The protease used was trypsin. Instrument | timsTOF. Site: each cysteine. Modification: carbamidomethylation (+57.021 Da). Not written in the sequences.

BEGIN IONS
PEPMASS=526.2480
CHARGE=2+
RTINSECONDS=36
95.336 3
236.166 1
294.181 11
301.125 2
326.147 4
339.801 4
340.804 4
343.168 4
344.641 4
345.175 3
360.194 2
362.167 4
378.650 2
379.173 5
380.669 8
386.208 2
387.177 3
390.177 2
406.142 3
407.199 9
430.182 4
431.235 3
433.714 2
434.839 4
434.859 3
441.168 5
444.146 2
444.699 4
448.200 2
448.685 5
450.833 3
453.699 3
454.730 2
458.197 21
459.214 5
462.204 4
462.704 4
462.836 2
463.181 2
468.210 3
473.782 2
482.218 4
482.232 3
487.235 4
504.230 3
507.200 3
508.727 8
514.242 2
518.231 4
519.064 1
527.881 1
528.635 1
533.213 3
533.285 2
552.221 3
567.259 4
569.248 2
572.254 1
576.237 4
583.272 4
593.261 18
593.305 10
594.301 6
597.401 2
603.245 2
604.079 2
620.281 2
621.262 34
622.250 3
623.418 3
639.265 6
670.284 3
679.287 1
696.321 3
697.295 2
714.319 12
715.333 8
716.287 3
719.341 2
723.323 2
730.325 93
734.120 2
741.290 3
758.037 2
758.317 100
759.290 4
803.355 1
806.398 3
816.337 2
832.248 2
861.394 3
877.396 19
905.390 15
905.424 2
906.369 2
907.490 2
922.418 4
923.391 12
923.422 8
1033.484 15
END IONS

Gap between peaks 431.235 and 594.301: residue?
For a gap of 163.066, the match is tyrosine (Y), with residue mass 163.063.

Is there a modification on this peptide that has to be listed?
No modifications to list.

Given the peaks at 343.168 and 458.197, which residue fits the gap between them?
Measured gap 115.029 versus residue mass 115.027: a match to aspartate (D).

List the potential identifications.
{"ADRDYHFK": 0.95}

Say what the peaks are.
y2 = 294.18, y3 = 431.24, y4 = 594.30, b3 = 343.17, b4 = 458.20, b5 = 621.26, b6 = 758.32, b7 = 905.39, y7-NH3++ = 482.22, b3-NH3 = 326.15, b4-NH3 = 441.17, b5-H2O = 603.25, b6-NH3 = 741.29, a5 = 593.26, a6 = 730.33, a7 = 877.40, int. RDYH = 572.25

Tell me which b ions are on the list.
b3, b4, b5, b6 and b7.

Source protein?
Nucleophosmin (NPM1, Q3T160), residues 25 to 32; it is shared, with other genes numbering 3.

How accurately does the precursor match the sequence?
The calculated m/z equals 526.2514; accordingly, the error equals -6.5 ppm.